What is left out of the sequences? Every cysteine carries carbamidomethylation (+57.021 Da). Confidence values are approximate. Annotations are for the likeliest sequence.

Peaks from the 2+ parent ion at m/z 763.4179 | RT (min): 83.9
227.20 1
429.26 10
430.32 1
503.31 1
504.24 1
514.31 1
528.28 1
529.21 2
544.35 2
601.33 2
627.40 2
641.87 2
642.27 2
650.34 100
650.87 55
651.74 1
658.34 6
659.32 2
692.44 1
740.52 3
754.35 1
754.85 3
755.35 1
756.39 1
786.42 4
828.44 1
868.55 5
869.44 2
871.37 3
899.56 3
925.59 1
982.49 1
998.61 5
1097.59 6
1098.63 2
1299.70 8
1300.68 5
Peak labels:
mz,ion
429.26,y(4)
544.35,y(5) +D
601.33,y(6) +G
658.34,y(7) +G
786.42,y(8) +Q
899.56,y(9) +I
998.61,y(10) +V
1299.70,y(13) +PGF
650.34,y(13)^2
227.20,b(2) +II
627.40,b(6)
740.52,b(7) +I
868.55,b(8) +Q
925.59,b(9) +G
1097.59,b(11) +GD
430.32,y(4) iso1
659.32,y(7) iso1
869.44,b(8) iso1
1098.63,b(11) iso1
1300.68,y(13) iso1
Peptide call: IIPGFVIQGGDPNAK (99%)
Elemental formula: C70H112N18O20 | Mass error: -5.8 ppm | Bonds covered: 8 of 14 | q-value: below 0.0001 | Species: Prymnesium parvum | Precursor neutral mass: 1524.821 Da

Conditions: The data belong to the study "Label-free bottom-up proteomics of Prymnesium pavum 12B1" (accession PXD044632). In terms of species, the sample is from Prymnesium parvum. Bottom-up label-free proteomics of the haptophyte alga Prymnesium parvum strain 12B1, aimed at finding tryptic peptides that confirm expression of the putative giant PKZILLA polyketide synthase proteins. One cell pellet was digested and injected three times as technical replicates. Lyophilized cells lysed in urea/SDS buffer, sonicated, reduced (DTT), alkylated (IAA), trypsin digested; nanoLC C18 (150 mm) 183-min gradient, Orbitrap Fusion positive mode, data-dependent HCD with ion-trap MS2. Experimental condition: strain: 12B1; material: lyophilized cell pellet; extract: tryptic peptides (urea/SDS lysate). Protein digestion was performed with trypsin. Setup: Orbitrap Fusion, CID. MS2 resolution: low (0.5 m/z tolerance).